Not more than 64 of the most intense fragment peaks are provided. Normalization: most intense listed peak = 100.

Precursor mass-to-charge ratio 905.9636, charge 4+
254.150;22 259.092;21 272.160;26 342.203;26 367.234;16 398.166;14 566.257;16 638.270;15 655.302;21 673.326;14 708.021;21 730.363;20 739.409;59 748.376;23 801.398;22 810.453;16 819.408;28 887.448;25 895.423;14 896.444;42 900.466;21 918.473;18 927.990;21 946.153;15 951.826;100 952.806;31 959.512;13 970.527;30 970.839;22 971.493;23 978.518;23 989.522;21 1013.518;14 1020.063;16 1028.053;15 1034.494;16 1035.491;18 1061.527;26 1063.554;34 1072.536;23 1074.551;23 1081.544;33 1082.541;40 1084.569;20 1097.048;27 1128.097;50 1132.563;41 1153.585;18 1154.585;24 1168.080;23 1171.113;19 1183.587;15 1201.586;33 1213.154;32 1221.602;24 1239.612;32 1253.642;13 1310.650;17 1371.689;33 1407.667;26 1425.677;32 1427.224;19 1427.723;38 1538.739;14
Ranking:
1. [Carbamidomethyl]-GGPESVALPASEQSQAVTPVKVEEVDADLEDLKR (confidence 30%)
2. GGPE[Carbamidomethyl]SVALPASEQSQAVTPVKVEEVDADLEDLKR (confidence 5%)
3. anything else (confidence 65%)
The fragments leave the site open.
Fragment assignments under the best match: 959.512 [y8], 1074.551 [y9], 927.990 [y16(2+)], 978.518 [y17(2+)], 1028.053 [y18(2+)], 1063.554 [y19(2+)], 1171.113 [y21(2+)], 1427.224 [y26(2+)], 951.826 [y26(3+)], 989.522 [y27(3+)], 398.166 [b4], 655.302 [b7], 566.257 [b6-18], 918.473 [b10-18], 254.150 [internal-AVT-18], 272.160 [internal-AVT], 1427.723 [y26(2+)+i]

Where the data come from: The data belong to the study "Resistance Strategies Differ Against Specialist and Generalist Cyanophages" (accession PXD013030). Sample details: organism: Synechococcus; treatment: cyanophage infection. Proteins were proteolysed with trypsin. Tandem mass spectra were obtained on Q Exactive by means of HCD fragmentation.